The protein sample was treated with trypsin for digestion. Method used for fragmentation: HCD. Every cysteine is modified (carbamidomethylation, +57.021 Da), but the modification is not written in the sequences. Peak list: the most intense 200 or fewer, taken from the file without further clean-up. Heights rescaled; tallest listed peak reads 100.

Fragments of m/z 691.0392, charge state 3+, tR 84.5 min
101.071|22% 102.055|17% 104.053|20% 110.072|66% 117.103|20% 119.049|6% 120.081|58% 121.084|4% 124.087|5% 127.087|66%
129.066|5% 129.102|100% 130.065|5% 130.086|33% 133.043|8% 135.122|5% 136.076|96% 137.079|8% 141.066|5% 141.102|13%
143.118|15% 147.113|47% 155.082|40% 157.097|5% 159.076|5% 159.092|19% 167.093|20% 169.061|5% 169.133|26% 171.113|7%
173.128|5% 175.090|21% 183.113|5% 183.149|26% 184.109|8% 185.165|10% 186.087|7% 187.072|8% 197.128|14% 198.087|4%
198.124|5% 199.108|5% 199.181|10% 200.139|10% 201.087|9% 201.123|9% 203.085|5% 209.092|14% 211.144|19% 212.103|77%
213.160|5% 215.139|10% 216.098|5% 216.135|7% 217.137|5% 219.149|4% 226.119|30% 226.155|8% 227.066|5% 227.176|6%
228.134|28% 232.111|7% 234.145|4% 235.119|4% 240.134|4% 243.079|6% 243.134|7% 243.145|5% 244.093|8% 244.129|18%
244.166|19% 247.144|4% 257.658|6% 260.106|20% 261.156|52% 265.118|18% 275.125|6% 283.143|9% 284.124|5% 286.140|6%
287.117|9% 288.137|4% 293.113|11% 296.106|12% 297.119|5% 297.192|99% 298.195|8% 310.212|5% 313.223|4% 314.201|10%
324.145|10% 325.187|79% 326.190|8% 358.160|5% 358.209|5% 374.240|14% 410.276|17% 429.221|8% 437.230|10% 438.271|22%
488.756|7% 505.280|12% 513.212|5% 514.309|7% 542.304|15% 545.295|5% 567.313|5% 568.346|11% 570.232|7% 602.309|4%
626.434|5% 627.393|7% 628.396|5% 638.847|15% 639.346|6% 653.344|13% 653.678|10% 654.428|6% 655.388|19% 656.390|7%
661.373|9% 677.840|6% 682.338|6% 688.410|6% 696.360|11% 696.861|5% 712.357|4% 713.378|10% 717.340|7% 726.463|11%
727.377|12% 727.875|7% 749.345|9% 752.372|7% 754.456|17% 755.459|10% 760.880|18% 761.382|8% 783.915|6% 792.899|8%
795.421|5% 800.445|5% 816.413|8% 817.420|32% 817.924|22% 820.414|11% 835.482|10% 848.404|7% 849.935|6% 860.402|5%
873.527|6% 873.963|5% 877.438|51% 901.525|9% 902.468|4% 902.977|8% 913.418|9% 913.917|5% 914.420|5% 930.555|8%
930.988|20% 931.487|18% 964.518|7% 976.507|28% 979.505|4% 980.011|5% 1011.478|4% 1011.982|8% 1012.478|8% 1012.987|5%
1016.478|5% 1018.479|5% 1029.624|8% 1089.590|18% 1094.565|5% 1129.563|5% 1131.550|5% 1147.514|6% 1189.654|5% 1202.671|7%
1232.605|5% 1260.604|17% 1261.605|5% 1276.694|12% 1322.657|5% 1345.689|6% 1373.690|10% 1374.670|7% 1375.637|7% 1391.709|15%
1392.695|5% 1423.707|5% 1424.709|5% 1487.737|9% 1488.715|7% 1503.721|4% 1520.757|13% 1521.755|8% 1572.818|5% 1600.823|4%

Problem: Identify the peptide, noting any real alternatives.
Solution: IPGGIIEDSCVLRGVMINK - 0.99

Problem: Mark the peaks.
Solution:
102.055	imm. E
104.053	imm. M
129.102	y1-H2O+
130.086	y1-NH3+
133.043	imm. C(cam)
147.113	y1+
183.149	a2+
211.144	b2+
212.103	int PGG
228.134	int GGI
243.145	y2-H2O+
244.129	y2-NH3+
261.156	y2+
288.137	int GVM
297.192	a4+
298.195	a4+ 13C
325.187	b4+
326.190	b4+ 13C
358.160	int IED
374.240	y3+
410.276	a5+
438.271	b5+
505.280	y4+
567.313	int PGGIIE
638.847	y11++
639.346	y11++ 13C
653.344	y18+++
653.678	y18+++ 13C
661.373	y6+
696.360	y12++
696.861	y12++ 13C
752.372	y13-NH3++
760.880	y13++
761.382	y13++ 13C
783.915	b15++
795.421	b8+
800.445	y7-NH3+
817.420	y14++
817.924	y14++ 13C
873.963	y15++
902.468	y16++
902.977	y16++ 13C
930.555	y8+
930.988	y17++
931.487	y17++ 13C
979.505	y18++
980.011	y18++ 13C
1029.624	y9+
1189.654	y10+
1276.694	y11+
1391.709	y12+
1503.721	y13-NH3+
1520.757	y13+
1521.755	y13+ 13C
Probably co-isolated: AMQDAEVSKSDIGEVILVGGMTRMPK/4 at m/z 691.35, with b2+ 203.085, y2+ 244.166, y7+ 820.414, y8+ 877.438, y9+ 976.507, y10+ 1089.590, y11+ 1202.671